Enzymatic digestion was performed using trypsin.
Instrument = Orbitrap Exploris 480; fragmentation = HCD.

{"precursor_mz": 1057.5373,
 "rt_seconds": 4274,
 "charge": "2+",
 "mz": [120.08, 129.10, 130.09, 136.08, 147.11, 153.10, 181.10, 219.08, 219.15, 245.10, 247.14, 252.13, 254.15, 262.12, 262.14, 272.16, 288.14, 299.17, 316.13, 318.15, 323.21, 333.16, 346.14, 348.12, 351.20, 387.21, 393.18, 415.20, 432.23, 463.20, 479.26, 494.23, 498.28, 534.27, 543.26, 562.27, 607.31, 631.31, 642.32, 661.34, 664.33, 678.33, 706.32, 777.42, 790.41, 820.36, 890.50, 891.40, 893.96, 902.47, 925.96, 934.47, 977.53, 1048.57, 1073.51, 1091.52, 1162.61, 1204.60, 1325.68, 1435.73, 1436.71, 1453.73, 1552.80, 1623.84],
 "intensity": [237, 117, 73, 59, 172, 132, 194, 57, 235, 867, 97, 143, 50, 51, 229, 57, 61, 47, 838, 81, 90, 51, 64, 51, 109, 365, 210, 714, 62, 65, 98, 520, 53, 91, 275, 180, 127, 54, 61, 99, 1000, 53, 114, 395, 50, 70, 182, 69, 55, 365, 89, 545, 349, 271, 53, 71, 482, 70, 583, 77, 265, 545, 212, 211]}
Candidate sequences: {"VFPM[Oxidation]AVQYNASLIGLTMDK": 0.99}
Elemental formula: C95H152N22O28S2
Theoretical neutral mass: 2113.0588 Da
Precursor error: +0.6 ppm
Share of listed intensity explained: 84%
Cleavages seen: 16 of 18
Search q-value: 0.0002
Peaks accounted for: 120.08 imm F, 129.10 y1-H2O, 130.09 y1-NH3, 136.08 imm Y, 147.11 y1, 219.08 int M[Oxidation]A, 219.15 a2, 245.10 int PM[Oxidation], 247.14 b2, 254.15 int ASL-H2O, 262.14 y2, 272.16 int ASL, 299.17 int AVQ, 316.13 int PM[Oxidation]A, 318.15 int M[Oxidation]AV, 348.12 int TMD, 393.18 y3, 415.20 int PM[Oxidation]AV, 463.20 int FPM[Oxidation]A, 494.23 y4, 534.27 a5, 543.26 int PM[Oxidation]AVQ, 562.27 b5, 607.31 y5, 661.34 b6, 664.33 y6, 706.32 int PM[Oxidation]AVQY, 777.42 y7, 890.50 y8, 902.47 y17-CH4SO++, 925.96 y17-NH3++, 934.47 y17++, 977.53 y9, 1048.57 y10, 1162.61 y11, 1325.68 y12, 1435.73 y13-H2O, 1436.71 y13-NH3, 1453.73 y13, 1552.80 y14, 1623.84 y15